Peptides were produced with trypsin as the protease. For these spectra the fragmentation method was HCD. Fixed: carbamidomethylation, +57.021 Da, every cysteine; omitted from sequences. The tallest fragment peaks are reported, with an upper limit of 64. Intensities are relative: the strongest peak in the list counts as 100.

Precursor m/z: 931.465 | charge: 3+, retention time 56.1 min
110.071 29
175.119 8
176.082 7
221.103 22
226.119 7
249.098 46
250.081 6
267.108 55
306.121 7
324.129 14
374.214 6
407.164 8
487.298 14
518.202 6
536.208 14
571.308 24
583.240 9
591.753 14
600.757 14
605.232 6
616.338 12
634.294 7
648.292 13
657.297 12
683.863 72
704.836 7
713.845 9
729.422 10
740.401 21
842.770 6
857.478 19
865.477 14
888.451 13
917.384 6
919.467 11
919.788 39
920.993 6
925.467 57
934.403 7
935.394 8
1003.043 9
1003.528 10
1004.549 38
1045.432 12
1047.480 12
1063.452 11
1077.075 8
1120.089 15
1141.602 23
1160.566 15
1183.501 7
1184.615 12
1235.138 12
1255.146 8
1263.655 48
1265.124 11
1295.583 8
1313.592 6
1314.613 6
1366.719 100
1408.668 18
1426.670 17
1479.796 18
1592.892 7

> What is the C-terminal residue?
Arginine, written R.

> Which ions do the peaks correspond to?
175.119 → y1 +R
374.214 → y3 +AQ
487.298 → y4 +L
616.338 → y5 +E
729.422 → y6 +L
857.478 → y7 +Q
1004.549 → y8 +F
1141.602 → y9 +H
571.308 → y9^2+
1366.719 → y11 +PQ
683.863 → y11^2+
1479.796 → y12 +L
740.401 → y12^2+
1592.892 → y13 +L
865.477 → y14^2+ +H
1003.043 → y16^2+ +FQ
1120.089 → y18^2+ +SF
1184.615 → y19^2+ +E
1235.138 → y20^2+ +T
1263.655 → y21^2+ +G
842.770 → y21^3+
888.451 → y22^3+ +H
267.108 → b2 +EH
324.129 → b3 +G
935.394 → b8
1063.452 → b9 +Q
600.757 → b10^2+ +H
1313.592 → b11 +L
657.297 → b11^2+
1426.670 → b12 +L
713.845 → b12^2+
920.993 → y15-NH3^2+
1255.146 → y21-NH3^2+
249.098 → b2-H2O
306.121 → b3-H2O
407.164 → b4-H2O
536.208 → b5-H2O
917.384 → b8-H2O
1045.432 → b9-H2O
591.753 → b10-H2O^2+
1295.583 → b11-H2O
648.292 → b11-H2O^2+
1408.668 → b12-H2O
704.836 → b12-H2O^2+
925.467 → p-H2O^3+
226.119 → internal PQ
110.071 → imm H

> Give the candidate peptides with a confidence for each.
EHGTESFFQHLLPQHFQLELAQR [99%]